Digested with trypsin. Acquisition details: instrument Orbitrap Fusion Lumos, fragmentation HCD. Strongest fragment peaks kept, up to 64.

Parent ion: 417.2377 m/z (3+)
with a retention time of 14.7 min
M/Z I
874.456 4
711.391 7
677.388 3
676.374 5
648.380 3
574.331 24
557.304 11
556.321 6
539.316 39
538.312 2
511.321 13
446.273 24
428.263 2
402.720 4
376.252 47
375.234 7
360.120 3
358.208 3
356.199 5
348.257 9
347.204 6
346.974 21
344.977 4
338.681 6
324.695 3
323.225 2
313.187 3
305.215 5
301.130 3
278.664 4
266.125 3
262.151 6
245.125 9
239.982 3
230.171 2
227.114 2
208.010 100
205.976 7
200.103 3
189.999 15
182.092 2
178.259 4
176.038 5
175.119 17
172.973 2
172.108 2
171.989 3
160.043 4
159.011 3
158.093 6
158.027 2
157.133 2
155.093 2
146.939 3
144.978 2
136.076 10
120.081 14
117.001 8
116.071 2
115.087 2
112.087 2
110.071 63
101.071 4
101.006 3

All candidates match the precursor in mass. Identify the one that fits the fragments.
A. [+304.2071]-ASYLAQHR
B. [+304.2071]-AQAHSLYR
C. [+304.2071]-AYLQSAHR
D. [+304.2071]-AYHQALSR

(D)
Matched b and y fragment ions: 3 for A, 3 for B, 6 for C and 12 for D.

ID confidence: 0.99
Matched peaks:
101.071: imm(Q)
110.071: imm(H)
112.087: imm(R-NH3)
136.076: imm(Y)
158.093: y1-NH3
172.108: int(QA-CO)
175.119: y1
200.103: int(QA)
245.125: y2-NH3
262.151: y2
266.125: int(HQ)
278.664: y5-H2O++
301.130: int(YH)
305.215: cleaved tag
313.187: int(QAL)
348.257: a1
356.199: y6++
358.208: y3-NH3
375.234: y3
376.252: b1
402.720: b4++
428.263: y4-H2O
446.273: y4
511.321: a2
539.316: b2
556.321: y5-H2O
557.304: y5-NH3
574.331: y5
648.380: a3
676.374: b3
711.391: y6
874.456: y7